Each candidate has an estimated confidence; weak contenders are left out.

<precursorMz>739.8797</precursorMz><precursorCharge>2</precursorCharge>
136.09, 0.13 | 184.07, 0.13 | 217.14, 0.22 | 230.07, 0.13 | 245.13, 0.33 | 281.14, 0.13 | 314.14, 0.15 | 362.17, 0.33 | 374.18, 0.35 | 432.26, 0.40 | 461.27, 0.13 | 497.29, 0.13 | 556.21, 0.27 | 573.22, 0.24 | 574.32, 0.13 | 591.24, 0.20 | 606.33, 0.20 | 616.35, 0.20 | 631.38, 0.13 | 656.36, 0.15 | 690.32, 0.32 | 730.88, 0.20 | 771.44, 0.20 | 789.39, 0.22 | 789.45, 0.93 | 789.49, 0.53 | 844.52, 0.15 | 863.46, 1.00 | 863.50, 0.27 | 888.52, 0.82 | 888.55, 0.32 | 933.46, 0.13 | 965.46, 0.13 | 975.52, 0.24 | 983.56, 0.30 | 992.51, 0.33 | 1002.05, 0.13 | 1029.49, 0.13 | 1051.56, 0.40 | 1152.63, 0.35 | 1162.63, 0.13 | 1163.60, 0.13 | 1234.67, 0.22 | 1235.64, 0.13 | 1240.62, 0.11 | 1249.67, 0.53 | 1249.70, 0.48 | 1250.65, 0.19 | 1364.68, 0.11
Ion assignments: {"230.07": "b2+", "314.14": "internal DPT", "362.17": "internal PTY", "432.26": "y4+", "573.22": "b5-H2O+", "591.24": "b5+", "616.35": "y11-H2O++", "690.32": "b6+", "730.88": "p-H2O++", "771.44": "y7-H2O+", "789.45": "y7+", "888.52": "y8+", "1029.49": "b9-H2O+", "1051.56": "y9+", "1152.63": "y10+", "1249.67": "y11+", "1364.68": "y12+"}
Possible sequences:
* NDPTYVPFLDGLK (confidence 99%)
Chemical formula: C69H103N15O21
Matched intensity: 43%

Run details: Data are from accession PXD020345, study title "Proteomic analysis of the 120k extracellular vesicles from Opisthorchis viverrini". Taxon: Opisthorchis viverrini. The study characterises the proteome of purified 120k extracellular vesicles secreted by adult Opisthorchis viverrini liver flukes. The vesicles were split by sequential extraction into surface peptides released by trypsin shaving, intravesicular cargo proteins and membrane proteins. Cargo and membrane proteins were each run on a gel and cut into five slices. Sample conditions: material: 120k extracellular vesicles from adult worm excretory/secretory products; medium: RPMI 1640 with 1% glucose; extract: intravesicular cargo proteins (sonication release); fraction: gel slice 2. Digestion: trypsin. Instrument used: TripleTOF 6600.